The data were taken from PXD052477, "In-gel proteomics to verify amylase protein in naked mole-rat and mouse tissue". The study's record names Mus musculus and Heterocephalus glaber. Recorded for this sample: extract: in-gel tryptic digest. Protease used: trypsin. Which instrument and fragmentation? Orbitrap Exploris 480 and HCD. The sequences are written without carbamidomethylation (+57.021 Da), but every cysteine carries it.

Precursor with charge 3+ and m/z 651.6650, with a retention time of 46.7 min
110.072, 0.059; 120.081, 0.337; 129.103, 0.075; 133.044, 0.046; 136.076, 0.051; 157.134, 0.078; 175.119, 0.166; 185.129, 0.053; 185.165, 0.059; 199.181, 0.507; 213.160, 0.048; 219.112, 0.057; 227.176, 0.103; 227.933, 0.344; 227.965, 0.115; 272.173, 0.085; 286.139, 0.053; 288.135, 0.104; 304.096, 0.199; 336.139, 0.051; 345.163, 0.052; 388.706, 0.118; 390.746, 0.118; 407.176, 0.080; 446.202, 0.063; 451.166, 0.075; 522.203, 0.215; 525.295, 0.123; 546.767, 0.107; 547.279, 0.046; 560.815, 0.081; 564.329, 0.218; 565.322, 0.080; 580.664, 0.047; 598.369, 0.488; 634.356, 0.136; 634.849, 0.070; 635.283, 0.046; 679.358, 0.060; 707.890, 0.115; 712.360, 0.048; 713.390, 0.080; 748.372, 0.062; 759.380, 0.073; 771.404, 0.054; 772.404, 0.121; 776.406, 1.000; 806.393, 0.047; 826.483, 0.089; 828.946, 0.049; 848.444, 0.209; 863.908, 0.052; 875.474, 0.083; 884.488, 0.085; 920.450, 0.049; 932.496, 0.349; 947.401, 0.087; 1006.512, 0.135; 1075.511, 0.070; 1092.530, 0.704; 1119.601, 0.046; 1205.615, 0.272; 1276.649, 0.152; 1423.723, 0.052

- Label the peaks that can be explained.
  175.12: y1 +R
564.33: y4 +NKF
679.36: y5 +D
776.41: y6 +P
388.71: y6²⁺
875.47: y7 +V
932.50: y8 +G
1092.53: y9 +C
546.77: y9²⁺
1205.62: y10 +I
1276.65: y11 +A
1423.72: y12 +F
712.36: y12²⁺
806.39: y14²⁺ +GM
863.91: y15²⁺ +D
920.45: y16²⁺ +L
227.18: b2 +IL
748.37: b7
759.38: y6-NH3
199.18: a2
157.13: int. AI-CO
185.13: int. AI
219.11: int. FA
286.14: int. LDG
304.10: int. DGM
336.14: int. GMF
345.16: int. AIC
407.18: int. GMFA
451.17: int. DGMF
120.08: imm F
133.04: imm C(cam)

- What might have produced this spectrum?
  ILDGMFAICGVPDNKFR
Assignment confidence: 99%

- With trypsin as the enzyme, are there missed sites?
  After K15; 1 in total.

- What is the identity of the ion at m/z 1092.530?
  The peak at m/z 1092.530 is assigned to y9, which represents the last 9 residues (CGVPDNKFR), charge 1+.